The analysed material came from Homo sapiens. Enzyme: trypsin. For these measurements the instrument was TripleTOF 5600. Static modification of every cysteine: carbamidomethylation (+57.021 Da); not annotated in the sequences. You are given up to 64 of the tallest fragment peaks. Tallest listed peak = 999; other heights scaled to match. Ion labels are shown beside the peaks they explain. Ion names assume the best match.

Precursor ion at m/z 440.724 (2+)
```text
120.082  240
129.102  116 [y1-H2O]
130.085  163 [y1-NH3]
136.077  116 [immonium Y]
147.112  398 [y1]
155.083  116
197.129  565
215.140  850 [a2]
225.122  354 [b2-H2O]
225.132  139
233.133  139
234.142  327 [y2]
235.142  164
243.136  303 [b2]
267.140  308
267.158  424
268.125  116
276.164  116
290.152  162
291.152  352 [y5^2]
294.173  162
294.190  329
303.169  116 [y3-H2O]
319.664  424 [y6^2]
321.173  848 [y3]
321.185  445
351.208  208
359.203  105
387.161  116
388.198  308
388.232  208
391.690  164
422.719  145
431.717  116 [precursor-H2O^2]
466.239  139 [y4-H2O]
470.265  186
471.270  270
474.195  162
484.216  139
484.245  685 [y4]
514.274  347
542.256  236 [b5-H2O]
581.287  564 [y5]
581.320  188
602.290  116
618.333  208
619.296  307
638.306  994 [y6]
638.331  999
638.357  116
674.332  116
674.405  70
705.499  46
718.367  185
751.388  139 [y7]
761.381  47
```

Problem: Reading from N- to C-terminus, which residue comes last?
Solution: K = lysine.

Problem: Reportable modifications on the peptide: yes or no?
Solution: None.

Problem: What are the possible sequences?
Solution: ELGPYSSK (near certain)

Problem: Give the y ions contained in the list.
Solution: y1, y2, y3, y4, y5, y6 and y7.

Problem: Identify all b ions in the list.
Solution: b2.